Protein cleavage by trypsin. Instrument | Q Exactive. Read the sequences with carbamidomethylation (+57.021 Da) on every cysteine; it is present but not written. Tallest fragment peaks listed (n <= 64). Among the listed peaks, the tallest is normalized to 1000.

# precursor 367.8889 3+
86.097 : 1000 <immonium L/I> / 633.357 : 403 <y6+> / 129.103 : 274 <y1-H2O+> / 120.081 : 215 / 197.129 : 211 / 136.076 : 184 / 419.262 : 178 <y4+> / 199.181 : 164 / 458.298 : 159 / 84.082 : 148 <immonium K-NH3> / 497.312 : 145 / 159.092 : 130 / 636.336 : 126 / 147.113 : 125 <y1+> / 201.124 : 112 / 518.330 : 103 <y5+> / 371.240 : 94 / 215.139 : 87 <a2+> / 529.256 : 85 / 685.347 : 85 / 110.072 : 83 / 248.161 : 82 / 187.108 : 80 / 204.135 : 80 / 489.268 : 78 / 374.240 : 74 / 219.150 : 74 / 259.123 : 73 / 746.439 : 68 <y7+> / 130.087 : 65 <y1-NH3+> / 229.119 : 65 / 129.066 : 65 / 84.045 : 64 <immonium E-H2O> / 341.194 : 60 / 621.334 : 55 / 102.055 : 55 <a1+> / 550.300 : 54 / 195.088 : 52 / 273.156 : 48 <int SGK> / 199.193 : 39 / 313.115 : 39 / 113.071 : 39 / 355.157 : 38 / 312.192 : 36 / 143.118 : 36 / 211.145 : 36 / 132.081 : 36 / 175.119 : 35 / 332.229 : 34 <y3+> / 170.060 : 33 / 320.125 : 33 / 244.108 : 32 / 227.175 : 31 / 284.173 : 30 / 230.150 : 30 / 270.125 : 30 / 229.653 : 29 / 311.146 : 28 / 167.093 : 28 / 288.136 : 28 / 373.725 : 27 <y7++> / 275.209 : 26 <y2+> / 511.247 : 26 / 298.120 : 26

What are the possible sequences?
EILIDVSGKK
ID confidence: near certain, 99%
Alternatives: none

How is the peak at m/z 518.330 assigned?
m/z 518.330 corresponds to y5+, i.e. the last 5 residues (VSGKK), charge 1+.